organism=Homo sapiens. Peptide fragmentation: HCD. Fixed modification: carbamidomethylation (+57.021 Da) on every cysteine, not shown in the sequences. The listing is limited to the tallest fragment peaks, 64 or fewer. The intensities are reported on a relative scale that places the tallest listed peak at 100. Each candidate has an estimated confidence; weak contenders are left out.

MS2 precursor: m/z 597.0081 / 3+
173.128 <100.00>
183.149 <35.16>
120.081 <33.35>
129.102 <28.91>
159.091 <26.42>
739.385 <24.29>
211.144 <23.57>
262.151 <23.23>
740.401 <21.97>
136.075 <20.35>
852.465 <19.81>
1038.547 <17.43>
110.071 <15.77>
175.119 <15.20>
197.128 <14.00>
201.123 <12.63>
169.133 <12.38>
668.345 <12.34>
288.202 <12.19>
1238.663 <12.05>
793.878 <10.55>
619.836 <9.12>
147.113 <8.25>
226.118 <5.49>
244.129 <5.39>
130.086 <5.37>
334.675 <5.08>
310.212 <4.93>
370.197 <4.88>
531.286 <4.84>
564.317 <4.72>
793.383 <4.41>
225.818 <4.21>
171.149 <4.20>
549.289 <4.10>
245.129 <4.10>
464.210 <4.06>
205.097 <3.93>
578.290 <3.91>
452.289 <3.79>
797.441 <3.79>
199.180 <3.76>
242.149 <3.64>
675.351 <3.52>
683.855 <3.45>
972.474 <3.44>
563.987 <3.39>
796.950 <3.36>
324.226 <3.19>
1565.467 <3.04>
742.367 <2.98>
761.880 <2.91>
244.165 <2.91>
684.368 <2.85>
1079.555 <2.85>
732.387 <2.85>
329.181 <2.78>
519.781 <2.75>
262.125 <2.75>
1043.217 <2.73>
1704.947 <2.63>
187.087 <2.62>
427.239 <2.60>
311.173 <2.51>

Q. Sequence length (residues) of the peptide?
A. 15 residues long.

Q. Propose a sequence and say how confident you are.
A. VPLLQSLWLAHNEIR
Reliability: 99%

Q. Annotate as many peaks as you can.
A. 110.07 is immonium H; 159.09 is immonium W; 169.13 is a2; 175.12 is y1; 197.13 is b2; 288.20 is y2; 310.21 is b3; 311.17 is int LQS-H2O; 324.23 is int PLL; 329.18 is int LQS; 334.68 is y5++; 370.20 is y6++; 452.29 is int PLLQ; 519.78 is y8++; 531.29 is y4; 563.99 is y14+++; 564.32 is y14+++ isotope; 619.84 is y10++; 668.35 is y5; 675.35 is y11-NH3++; 683.86 is y11++; 739.39 is y6; 740.40 is y12++; 796.95 is y13++; 852.47 is y7; 1038.55 is y8; 1238.66 is y10